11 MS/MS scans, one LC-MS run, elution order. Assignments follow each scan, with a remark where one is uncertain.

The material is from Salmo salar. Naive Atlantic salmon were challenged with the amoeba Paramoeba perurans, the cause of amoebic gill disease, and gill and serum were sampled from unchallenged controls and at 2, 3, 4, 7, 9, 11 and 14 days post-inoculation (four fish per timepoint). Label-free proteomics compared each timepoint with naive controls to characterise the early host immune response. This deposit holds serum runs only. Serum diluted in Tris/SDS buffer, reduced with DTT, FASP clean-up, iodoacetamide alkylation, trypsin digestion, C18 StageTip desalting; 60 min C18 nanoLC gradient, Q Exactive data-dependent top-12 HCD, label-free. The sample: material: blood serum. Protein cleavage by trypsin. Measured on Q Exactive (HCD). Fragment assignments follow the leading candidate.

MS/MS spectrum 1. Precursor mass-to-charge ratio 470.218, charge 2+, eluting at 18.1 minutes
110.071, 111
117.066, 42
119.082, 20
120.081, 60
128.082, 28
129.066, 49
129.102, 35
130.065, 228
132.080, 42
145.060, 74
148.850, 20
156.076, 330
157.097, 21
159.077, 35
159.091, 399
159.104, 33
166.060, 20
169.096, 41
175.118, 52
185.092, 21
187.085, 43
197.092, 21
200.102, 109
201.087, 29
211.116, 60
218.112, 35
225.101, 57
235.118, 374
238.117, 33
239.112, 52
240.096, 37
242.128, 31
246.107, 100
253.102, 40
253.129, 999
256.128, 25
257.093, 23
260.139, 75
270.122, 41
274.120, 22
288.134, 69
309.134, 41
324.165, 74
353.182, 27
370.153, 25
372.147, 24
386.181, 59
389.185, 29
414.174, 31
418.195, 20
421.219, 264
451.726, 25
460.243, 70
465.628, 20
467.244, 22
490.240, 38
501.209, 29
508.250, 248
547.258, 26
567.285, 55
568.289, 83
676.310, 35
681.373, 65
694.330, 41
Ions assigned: y1 +H (156.08), y2 +P (253.13), y3 +A (324.17), y4 +P (421.22), y5 +S (508.25), y6 +W (694.33), b2 +SG (145.06), b3 +T (246.11), y2-H2O (235.12), y5-H2O (490.24), y7-H2O^2 (389.19), b4-H2O (414.17), b5-H2O (501.21), a2 (117.07), a3 (218.11), internal SP-CO (157.10), internal GT (159.08), internal PA (169.10), internal SP (185.09), internal SPA-H2O (238.12), internal SPA (256.13), internal TW-CO (260.14), internal TW-H2O (270.12), internal WS (274.12), internal TW (288.13), internal SPAP (353.18), immonium H (110.07), immonium W (159.09)
Interpretation: SGTWSPAPH 0.99
Species: Salmo salar
Cleavage: one end was not made by the enzyme
Residues whose order the peaks leave open: S1-G2

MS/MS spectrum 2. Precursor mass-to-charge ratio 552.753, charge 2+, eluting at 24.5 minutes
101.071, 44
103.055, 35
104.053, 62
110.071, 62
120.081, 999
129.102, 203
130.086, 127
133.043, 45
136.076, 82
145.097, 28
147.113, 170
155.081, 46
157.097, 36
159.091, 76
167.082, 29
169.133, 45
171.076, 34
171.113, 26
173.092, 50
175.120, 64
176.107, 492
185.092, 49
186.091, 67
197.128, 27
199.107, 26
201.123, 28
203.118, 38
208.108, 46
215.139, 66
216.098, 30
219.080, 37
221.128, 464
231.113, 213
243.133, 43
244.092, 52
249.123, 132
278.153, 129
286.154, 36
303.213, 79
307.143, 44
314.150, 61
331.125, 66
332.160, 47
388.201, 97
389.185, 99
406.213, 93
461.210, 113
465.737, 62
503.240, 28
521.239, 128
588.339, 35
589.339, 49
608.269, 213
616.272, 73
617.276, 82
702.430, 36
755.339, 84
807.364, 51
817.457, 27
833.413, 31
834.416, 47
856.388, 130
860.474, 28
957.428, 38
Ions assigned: y1 +K (147.11), y2 +M (278.15), y3 +Q (406.21), y4 +N[Deamidated] (521.24), y5 +S (608.27), y6 +F (755.34), y7 +T (856.39), y8 +T (957.43), b2 +FT (249.12), y1-H2O (129.10), y1-NH3 (130.09), y3-H2O (388.20), y3-NH3 (389.19), b2-H2O (231.11), b3-H2O (332.16), a2 (221.13), internal N[Deamidated]Q-CO (216.10), internal N[Deamidated]Q (244.09), internal SN[Deamidated]Q (331.13), immonium Q (101.07), immonium M (104.05), immonium F (120.08)
Interpretation: FTTFSN[Deamidated]QMK 0.99
Residues whose order the peaks leave open: none

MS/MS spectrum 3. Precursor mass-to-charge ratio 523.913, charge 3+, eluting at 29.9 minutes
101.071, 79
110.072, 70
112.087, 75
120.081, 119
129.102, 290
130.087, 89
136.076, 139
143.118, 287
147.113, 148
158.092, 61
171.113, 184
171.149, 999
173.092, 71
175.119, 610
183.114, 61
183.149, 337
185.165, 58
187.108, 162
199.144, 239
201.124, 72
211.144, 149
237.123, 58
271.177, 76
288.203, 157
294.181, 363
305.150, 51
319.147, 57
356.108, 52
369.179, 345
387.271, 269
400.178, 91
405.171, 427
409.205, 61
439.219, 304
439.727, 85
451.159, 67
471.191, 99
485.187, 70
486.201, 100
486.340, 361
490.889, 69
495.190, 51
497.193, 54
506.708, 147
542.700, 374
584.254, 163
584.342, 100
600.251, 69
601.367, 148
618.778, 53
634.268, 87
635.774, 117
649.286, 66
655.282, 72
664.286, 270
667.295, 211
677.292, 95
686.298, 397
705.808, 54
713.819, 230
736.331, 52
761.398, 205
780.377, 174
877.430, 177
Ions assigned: y1 +R (175.12), y2 +L (288.20), y3 +V (387.27), y4 +V (486.34), y5 +D (601.37), y6 +C[Carbamidomethyl] (761.40), y8^2 +GD[Cation:Ca] (486.20), y10^2 +VE (600.25), y11^2 +A (635.77), y12^2 +T (686.30), y13^3 +V (490.89), b2 +VV (199.14), y1-NH3 (158.09), y2-NH3 (271.18), y5-NH3 (584.34), y12-H2O^2 (677.29), a2 (171.15), immonium R-NH3 (112.09)
Interpretation: VVTAVEGDC[Carbamidomethyl]DVVLR + a calcium ion in place of two protons (+37.947 Da) (site open) 0.90
Species: Salmo salar

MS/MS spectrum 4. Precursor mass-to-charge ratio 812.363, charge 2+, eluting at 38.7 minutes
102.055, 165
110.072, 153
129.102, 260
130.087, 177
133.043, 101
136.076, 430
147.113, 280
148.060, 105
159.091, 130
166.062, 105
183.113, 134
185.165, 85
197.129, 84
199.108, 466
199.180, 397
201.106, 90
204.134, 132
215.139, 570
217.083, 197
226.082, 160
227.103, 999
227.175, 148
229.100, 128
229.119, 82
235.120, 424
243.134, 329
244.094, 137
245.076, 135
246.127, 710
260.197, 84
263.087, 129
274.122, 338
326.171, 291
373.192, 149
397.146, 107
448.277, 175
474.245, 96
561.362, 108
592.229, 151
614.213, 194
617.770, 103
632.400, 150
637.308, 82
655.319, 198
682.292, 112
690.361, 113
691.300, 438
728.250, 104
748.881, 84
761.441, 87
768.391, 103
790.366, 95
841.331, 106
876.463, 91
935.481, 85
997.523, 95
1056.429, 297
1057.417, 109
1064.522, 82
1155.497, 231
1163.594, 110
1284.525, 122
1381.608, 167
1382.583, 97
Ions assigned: y1 +E (148.06), y5 (614.21), y6 +N (728.25), y7 +L (841.33), y9 +SQ (1056.43), y10 +V (1155.50), y11 +E (1284.53), y12 +P (1381.61), b2 +LE (243.13), b6 (655.32), b6-H2O (637.31), a2 (215.14), internal PEV (326.17), immonium E (102.06)
Interpretation: LEPEVSQLNPMTDE plus a sodium ion in place of a proton (+21.982 Da), site not determined 0.90
Species: Salmo salar

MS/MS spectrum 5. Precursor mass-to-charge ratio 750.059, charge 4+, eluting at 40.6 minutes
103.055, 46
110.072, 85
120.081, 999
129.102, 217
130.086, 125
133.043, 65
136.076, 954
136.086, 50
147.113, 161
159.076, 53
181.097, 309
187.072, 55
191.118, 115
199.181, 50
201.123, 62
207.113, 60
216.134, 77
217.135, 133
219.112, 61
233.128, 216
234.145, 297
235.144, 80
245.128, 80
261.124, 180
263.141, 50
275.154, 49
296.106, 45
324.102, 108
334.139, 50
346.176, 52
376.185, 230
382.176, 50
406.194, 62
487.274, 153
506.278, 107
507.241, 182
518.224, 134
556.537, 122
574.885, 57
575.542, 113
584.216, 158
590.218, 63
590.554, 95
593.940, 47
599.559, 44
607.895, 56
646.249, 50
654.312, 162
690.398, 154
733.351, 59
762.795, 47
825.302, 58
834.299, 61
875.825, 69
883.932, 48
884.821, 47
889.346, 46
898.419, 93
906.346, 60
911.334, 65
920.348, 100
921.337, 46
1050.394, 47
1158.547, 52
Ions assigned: y1 +K (147.11), y2 +S (234.15), y4 +GD (406.19), y5 +T (507.24), y6 +F (654.31), y7^2 +P (376.19), y8 +F (898.42), y10 +PY (1158.55), b2 +YC[Carbamidomethyl] (324.10), b14^2 (834.30), b15^2 +T (884.82), b16^2 +A (920.35), b18^2 +PY (1050.39), y1-H2O (129.10), y1-NH3 (130.09), y2-H2O (216.13), y7-H2O (733.35), y16-NH3^2 (889.35), b14-H2O^2 (825.30), b15-H2O^2 (875.83), b16-H2O^2 (911.33), a2 (296.11), internal AS (159.08), internal DA (187.07), internal FP-CO (217.14), internal PY-CO (233.13), internal FP (245.13), internal PY (261.12), internal PFT (346.18), internal PFTGD (518.22), immonium H (110.07), immonium F (120.08), immonium C(cam) (133.04), immonium Y (136.08)
Interpretation: YC[Carbamidomethyl]TTLQYSDASSHDTAPYFPFTGDSK with a calcium ion in place of two protons (+37.947 Da) (unlocalised) 0.40

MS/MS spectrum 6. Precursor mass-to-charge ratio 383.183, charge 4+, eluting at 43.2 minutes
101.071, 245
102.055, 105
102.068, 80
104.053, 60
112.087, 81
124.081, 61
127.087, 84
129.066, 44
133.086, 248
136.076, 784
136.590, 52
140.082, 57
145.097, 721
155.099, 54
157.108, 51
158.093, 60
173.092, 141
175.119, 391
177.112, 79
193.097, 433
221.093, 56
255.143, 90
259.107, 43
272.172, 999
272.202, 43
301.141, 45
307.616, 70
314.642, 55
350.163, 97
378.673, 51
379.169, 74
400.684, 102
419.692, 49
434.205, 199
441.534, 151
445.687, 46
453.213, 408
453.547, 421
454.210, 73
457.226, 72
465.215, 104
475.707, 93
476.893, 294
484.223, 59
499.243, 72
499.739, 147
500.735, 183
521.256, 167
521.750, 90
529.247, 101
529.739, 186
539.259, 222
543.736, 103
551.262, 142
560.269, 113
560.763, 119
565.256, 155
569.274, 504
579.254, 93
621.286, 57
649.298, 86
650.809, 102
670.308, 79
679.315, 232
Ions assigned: y1 +R (175.12), y2 +P (272.17), y2^2 (136.59), y8^2 (484.22), y10^2 +GI (569.27), y11^2 +Y (650.81), y12^2 +G (679.32), b2 +TA (173.09), y1-H2O (157.11), y1-NH3 (158.09), y2-NH3 (255.14), y8-NH3^2 (475.71), y10-H2O^2 (560.27), y10-NH3^2 (560.76), y12-H2O^2 (670.31), a2 (145.10), internal AG-CO (101.07), internal AG (129.07), internal GY-CO (193.10), internal GY (221.09), immonium M (104.05), immonium R-NH3 (112.09), immonium Y (136.08)
Interpretation: TAGYGINILGMEPR with a calcium ion in place of two protons (+37.947 Da); the site is not settled 0.40

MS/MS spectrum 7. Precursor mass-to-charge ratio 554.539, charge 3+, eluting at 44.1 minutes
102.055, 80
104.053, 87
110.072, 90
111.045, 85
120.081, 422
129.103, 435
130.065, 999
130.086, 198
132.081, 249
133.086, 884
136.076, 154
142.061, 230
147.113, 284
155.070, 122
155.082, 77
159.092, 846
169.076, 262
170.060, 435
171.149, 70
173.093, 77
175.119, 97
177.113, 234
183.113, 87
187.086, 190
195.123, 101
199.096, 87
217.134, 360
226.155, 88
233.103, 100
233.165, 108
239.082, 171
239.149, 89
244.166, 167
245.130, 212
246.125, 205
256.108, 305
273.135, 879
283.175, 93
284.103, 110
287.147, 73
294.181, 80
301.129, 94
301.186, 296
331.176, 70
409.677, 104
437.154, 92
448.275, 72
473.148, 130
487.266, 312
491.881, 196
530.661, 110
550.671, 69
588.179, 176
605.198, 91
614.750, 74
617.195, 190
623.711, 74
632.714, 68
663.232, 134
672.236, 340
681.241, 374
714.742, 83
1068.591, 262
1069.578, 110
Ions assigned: y1 +K (147.11), y2 +P (244.17), y3 +G (301.19), y4 +W (487.27), y10^2 (632.71), y11^2 +P (681.24), b2 +NW (301.13), y1-H2O (129.10), y1-NH3 (130.09), y2-H2O (226.16), y3-H2O (283.18), y9-NH3^2 (550.67), y10-H2O^2 (623.71), y11-H2O^2 (672.24), b2-NH3 (284.10), a2 (273.14), immonium F (120.08), immonium W (159.09)
Interpretation: NWPFC[Carbamidomethyl]SDDDWGPK, carrying a calcium ion in place of two protons (+37.947 Da) at an undetermined site 0.90
Species: Salmo salar

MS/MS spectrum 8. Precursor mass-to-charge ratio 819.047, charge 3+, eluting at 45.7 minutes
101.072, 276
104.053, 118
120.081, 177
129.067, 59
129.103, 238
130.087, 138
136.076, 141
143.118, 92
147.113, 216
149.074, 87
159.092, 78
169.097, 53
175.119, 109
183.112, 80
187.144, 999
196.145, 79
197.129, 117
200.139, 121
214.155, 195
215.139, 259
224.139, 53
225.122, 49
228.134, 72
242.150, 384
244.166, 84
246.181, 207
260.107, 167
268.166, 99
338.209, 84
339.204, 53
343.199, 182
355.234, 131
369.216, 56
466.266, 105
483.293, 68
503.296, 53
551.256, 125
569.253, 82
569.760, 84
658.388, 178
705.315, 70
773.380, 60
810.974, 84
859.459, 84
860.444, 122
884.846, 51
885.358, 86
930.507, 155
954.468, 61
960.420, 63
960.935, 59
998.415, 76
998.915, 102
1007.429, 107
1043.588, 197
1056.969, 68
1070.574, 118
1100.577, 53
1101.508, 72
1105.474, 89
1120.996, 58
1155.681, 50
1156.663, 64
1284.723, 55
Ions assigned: y1 +K (147.11), y2 +V (246.18), y8 (773.38), y19^2 (1007.43), y20^2 +V (1056.97), y21^2 +Q (1121.00), b2 +TI (215.14), b3 +Q (343.20), y1-H2O (129.10), y1-NH3 (130.09), y19-NH3^2 (998.92), b2-H2O (197.13), a2 (187.14), immonium Q (101.07), immonium W (159.09)
Interpretation: TIQVGVISWGTNDLC[Carbamidomethyl]PGGNSDVK plus a calcium ion in place of two protons (+37.947 Da), site not determined 0.40

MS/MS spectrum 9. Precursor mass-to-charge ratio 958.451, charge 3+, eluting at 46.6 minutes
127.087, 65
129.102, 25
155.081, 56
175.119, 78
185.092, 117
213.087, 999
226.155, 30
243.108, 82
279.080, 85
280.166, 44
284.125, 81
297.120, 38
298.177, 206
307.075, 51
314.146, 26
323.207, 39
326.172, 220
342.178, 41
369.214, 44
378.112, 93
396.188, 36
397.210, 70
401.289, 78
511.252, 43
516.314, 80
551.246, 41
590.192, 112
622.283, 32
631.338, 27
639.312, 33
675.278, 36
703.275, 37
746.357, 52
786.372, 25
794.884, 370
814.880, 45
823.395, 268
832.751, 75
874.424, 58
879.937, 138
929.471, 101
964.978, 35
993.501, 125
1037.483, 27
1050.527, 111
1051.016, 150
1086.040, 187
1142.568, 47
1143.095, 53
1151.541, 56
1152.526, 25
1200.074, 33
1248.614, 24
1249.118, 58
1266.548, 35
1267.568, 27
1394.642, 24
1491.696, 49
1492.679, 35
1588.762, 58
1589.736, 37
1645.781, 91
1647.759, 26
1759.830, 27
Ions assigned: y1 +R (175.12), y3 +IL (401.29), y4 +D (516.31), y5 +D (631.34), y7 +NE (874.42), y8 +Y (1037.48), y9 +N (1151.54), y10 +D (1266.55), y11 +K (1394.64), y12 +P (1491.70), y12^2 (746.36), y13 +P (1588.76), y13^2 (794.88), y14 +G (1645.78), y14^2 (823.40), y15^2 +I (879.94), y16^2 +V (929.47), y17^2 +A (964.98), y18^2 +G (993.50), y19^2 +N (1050.53), y20^2 +A (1086.04), y21^2 +I (1142.57), y23^2 +PD (1248.61), y23^3 (832.75), b2 +C[Pyro-carbamidomethyl]Y (307.08), b3 +A (378.11), b5 +PD (590.19), b6 +I (703.28), y13-NH3^2 (786.37), y14-NH3^2 (814.88), b13-H2O (1267.57), a2 (279.08), a6 (675.28), internal GP-CO (127.09), internal GP (155.08), internal PD-CO (185.09), internal PD (213.09), internal PK (226.16), internal ANG (243.11), internal APD (284.13), internal ANGA (314.15), internal PPK (323.21), internal PDI (326.17), internal NGAV (342.18), internal APDI (397.21), internal PDIAN (511.25), y23^2 M+1 (1249.12)
Interpretation: C[Pyro-carbamidomethyl]YAPDIANGAVIGPPKDNYNEDDILR 0.75

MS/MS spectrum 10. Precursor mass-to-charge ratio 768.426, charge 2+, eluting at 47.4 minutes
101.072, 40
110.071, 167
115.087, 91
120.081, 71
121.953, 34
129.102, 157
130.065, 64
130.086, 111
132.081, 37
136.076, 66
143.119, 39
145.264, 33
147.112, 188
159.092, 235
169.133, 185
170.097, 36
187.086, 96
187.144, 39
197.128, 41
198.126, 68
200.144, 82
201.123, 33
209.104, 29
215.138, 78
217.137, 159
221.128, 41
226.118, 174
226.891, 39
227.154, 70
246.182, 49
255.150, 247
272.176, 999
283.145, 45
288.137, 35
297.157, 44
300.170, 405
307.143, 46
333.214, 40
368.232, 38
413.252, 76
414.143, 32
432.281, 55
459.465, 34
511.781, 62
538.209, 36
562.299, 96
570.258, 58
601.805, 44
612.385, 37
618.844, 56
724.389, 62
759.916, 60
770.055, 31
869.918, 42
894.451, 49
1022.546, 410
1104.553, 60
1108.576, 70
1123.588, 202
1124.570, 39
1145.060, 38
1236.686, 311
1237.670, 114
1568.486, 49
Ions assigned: y1 +K (147.11), y2 +V (246.18), y3 +S (333.21), y4 +V (432.28), y10 (1022.55), y10^2 (511.78), y11 +T (1123.59), y11^2 (562.30), y12 +L (1236.69), y12^2 (618.84), b2 +WI (300.17), b3 +L (413.25), b10 (1104.55), y1-H2O (129.10), y1-NH3 (130.09), a2 (272.18), parent-NH3^2 (759.92), internal LT-CO (187.14), internal LT-H2O (197.13), internal LT (215.14), immonium W (159.09)
Interpretation: WILTPTALGEVSVK, carrying a sodium ion in place of a proton (+21.982 Da) at an undetermined site 0.90

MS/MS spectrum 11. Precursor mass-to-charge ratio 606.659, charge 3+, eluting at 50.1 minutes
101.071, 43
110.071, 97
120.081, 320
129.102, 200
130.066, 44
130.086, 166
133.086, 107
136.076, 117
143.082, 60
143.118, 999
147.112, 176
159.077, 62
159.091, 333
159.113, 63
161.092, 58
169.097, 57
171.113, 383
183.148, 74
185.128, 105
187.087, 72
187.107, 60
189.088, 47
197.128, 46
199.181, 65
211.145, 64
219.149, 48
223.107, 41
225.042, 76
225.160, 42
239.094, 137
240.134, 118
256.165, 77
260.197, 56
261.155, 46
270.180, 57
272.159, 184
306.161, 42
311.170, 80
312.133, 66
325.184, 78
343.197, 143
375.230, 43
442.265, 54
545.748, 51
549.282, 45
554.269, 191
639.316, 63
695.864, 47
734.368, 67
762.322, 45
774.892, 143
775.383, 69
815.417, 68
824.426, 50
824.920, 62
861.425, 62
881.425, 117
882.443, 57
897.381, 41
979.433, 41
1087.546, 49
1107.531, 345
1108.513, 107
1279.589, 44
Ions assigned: y1 +K (147.11), y2 +N (261.16), y7 (897.38), y9 +PL (1107.53), y9^2 (554.27), y11^2 +AV (639.32), y12^2 +L (695.86), y14^2 +SA (774.89), y15^2 +V (824.43), b2 +GI (171.11), b3 +V (270.18), y1-H2O (129.10), y1-NH3 (130.09), y9-NH3^2 (545.75), y15-H2O^2 (815.42), a2 (143.12), internal SA (159.08), internal VS-CO (159.11), internal VS-H2O (169.10), internal PL-CO (183.15), internal AL (185.13), internal VS (187.11), internal VP (197.13), internal PL (211.15), internal ALA (256.17), internal SAL (272.16), internal SALA (343.20), y15^2 M+1 (824.92)
Interpretation: GIVSALAVPLLEEENNK and a sodium ion in place of a proton (+21.982 Da), position not fixed by the fragments 0.90